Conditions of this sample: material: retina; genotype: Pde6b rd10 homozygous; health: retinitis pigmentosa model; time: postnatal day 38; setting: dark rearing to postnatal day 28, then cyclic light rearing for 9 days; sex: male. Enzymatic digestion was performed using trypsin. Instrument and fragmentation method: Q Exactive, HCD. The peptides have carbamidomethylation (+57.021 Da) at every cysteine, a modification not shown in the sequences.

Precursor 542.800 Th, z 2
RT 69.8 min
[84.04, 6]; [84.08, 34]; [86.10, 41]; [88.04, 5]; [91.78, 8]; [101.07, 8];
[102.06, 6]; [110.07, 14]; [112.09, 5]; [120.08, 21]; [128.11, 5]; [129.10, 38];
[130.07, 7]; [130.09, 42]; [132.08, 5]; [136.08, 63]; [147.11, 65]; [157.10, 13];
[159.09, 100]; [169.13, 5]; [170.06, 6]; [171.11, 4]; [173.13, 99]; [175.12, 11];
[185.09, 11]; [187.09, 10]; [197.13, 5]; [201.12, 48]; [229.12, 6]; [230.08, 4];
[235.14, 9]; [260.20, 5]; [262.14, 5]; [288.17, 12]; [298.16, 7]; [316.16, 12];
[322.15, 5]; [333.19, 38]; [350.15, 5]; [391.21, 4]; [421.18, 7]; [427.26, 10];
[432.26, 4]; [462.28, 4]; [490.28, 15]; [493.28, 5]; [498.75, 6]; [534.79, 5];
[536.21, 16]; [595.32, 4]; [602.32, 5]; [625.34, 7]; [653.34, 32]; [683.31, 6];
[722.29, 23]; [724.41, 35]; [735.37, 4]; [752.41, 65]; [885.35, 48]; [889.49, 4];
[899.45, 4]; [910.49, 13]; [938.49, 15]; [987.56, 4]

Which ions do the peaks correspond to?
147.11 y1 +K, 333.19 y2 +W, 432.26 y3 +V, 595.32 y4 +Y, 391.21 b3 +RSF, 490.28 b4 +V, 653.34 b5 +Y, 752.41 b6 +V, 938.49 b7 +W, 129.10 y1-H2O, 130.09 y1-NH3, 316.16 y2-NH3, 910.49 y7-H2O, 735.37 b6-NH3, 462.28 a4, 625.34 a5, 724.41 a6, 84.08 imm. K-NH3, 112.09 imm. R-NH3, 120.08 imm. F, 136.08 imm. Y, 159.09 imm. W

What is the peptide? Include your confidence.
{"RSFVYVWK": 0.99}